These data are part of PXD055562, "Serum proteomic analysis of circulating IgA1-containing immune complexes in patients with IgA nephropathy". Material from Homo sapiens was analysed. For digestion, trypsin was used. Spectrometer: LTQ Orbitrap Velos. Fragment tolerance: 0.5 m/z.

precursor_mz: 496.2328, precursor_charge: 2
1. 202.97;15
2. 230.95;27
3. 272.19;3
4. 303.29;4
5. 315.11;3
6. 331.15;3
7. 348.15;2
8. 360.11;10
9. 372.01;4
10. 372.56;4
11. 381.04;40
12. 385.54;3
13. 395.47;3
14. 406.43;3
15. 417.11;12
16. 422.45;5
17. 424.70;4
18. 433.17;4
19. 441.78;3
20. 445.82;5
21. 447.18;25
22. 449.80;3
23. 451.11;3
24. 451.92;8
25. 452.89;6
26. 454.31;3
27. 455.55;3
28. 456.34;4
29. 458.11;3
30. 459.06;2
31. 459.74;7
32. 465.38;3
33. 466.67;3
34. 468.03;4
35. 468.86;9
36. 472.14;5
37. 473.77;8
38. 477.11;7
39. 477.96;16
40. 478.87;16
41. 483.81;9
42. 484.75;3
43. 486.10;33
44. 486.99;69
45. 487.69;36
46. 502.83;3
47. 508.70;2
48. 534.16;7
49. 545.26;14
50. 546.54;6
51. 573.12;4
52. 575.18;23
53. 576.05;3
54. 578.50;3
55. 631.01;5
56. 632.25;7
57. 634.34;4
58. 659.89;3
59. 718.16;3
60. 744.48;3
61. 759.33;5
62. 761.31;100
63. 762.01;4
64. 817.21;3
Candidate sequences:
- TEWQSGQR	99%
Modifications: none
Formula: C41H62N14O15
Calculated mass: 990.4519 Da
Error: -0.9 ppm
Share of listed intensity explained: 54%
Observed mass: 990.451 Da
Termini: one end was not made by the enzyme
Stretches of unproven order: T1-E2, G6-Q7
Fragment matches:
1. 202.97;15 "a2"
2. 230.95;27 "b2"
3. 272.19;3 "?"
4. 303.29;4 "?"
5. 315.11;3 "?"
6. 331.15;3 "?"
7. 348.15;2 "?"
8. 360.11;10 "y3"
9. 372.01;4 "?"
10. 372.56;4 "?"
11. 381.04;40 "y6^2"
12. 385.54;3 "?"
13. 395.47;3 "?"
14. 406.43;3 "?"
15. 417.11;12 "b3"
16. 422.45;5 "?"
17. 424.70;4 "?"
18. 433.17;4 "?"
19. 441.78;3 "?"
20. 445.82;5 "?"
21. 447.18;25 "y4"
22. 449.80;3 "?"
23. 451.11;3 "?"
24. 451.92;8 "?"
25. 452.89;6 "?"
26. 454.31;3 "?"
27. 455.55;3 "?"
28. 456.34;4 "?"
29. 458.11;3 "?"
30. 459.06;2 "?"
31. 459.74;7 "?"
32. 465.38;3 "?"
33. 466.67;3 "?"
34. 468.03;4 "?"
35. 468.86;9 "?"
36. 472.14;5 "?"
37. 473.77;8 "?"
38. 477.11;7 "?"
39. 477.96;16 "?"
40. 478.87;16 "?"
41. 483.81;9 "?"
42. 484.75;3 "?"
43. 486.10;33 "?"
44. 486.99;69 "parent-H2O^2"
45. 487.69;36 "?"
46. 502.83;3 "?"
47. 508.70;2 "?"
48. 534.16;7 "?"
49. 545.26;14 "b4"
50. 546.54;6 "?"
51. 573.12;4 "?"
52. 575.18;23 "y5"
53. 576.05;3 "y5 M+1"
54. 578.50;3 "?"
55. 631.01;5 "?"
56. 632.25;7 "b5"
57. 634.34;4 "?"
58. 659.89;3 "?"
59. 718.16;3 "?"
60. 744.48;3 "?"
61. 759.33;5 "?"
62. 761.31;100 "y6"
63. 762.01;4 "?"
64. 817.21;3 "b7"